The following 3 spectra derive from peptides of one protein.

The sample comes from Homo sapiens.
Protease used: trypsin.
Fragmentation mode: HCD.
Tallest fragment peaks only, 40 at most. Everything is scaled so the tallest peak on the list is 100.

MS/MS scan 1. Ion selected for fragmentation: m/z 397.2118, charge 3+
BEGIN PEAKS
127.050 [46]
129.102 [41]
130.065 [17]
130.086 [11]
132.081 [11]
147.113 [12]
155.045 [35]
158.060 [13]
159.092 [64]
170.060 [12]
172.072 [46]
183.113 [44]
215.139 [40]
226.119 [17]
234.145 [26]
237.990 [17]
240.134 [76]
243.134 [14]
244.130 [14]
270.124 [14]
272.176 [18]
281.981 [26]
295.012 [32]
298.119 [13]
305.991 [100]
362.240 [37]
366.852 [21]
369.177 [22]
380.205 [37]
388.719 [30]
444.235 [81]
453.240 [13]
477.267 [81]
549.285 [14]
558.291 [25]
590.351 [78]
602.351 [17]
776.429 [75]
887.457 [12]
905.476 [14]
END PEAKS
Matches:
1. GNLEWLDKSK (confidence 99%)
Marked peaks:
  147.113 y(1)
  234.145 y(2)
  362.240 y(3)
  477.267 y(4)
  590.351 y(5)
  776.429 y(6)
  388.719 y(6)(2+)
  905.476 y(7)
  453.240 y(7)(2+)
  172.072 b(2)
  129.102 y(1)-18
  130.086 y(1)-17
  380.205 y(6)-17(2+)
  887.457 y(7)-18
  444.235 y(7)-18(2+)
  558.291 y(9)-17(2+)
  155.045 b(2)-17
  215.139 int(LE-28)
  243.134 int(LE)
  244.130 int(DK)
  159.092 W immonium

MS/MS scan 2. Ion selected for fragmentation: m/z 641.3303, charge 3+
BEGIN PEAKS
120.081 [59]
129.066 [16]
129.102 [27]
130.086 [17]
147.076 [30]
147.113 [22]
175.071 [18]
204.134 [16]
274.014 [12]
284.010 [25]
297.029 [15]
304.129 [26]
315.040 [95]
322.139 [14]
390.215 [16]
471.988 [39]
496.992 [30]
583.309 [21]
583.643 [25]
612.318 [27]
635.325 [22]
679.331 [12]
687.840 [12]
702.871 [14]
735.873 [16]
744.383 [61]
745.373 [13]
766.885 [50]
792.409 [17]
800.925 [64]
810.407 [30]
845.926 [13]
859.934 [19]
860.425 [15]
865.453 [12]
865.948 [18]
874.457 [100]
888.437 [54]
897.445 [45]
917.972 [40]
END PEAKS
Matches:
1. SSFLIMWRRPEEWGK (confidence 99%)
Marked peaks:
  147.113 y(1)
  204.134 y(2)
  390.215 y(3)
  687.840 y(10)(2+)
  744.383 y(11)(2+)
  800.925 y(12)(2+)
  874.457 y(13)(2+)
  583.309 y(13)(3+)
  917.972 y(14)(2+)
  612.318 y(14)(3+)
  175.071 b(2)
  322.139 b(3)
  766.885 b(12)(2+)
  859.934 b(13)(2+)
  888.437 b(14)(2+)
  129.102 y(1)-18
  130.086 y(1)-17
  679.331 y(10)-17(2+)
  735.873 y(11)-17(2+)
  792.409 y(12)-17(2+)
  865.453 y(13)-18(2+)
  865.948 y(13)-17(2+)
  304.129 b(3)-18
  147.076 a(2)
  635.325 parent-18(3+)
  120.081 F immonium
  583.643 y(13)(3+) M+1

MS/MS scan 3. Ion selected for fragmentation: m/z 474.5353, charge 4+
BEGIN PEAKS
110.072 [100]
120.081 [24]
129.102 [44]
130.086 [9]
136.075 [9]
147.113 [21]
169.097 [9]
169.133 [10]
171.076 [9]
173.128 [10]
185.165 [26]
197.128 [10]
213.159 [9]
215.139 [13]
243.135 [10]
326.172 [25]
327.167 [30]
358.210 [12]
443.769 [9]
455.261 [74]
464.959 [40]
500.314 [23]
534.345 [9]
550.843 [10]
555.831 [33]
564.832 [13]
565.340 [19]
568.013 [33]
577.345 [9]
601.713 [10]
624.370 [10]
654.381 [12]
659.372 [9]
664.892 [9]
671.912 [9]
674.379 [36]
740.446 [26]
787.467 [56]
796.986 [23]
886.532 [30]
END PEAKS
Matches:
1. KLPVESIQ(+0.98)IVLEELRK (confidence 99%)
Marked peaks:
  147.113 y(1)
  674.379 y(5)
  787.467 y(6)
  886.532 y(7)
  443.769 y(7)(2+)
  500.314 y(8)(2+)
  564.832 y(9)(2+)
  664.892 y(11)(2+)
  654.381 b(6)
  129.102 y(1)-18
  130.086 y(1)-17
  555.831 y(9)-18(2+)
  326.172 int(PVE)

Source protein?
Vacuolar protein-sorting-associated protein 25 (VPS25, Q9BRG1).

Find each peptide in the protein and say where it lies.
KLPVESIQIVLEELRK (68-83), GNLEWLDKSK (85-94), SSFLIMWRRPEEWGK (95-109).

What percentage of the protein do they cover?
Of the 176 residues in the protein, the peptides cover 41, or 23%.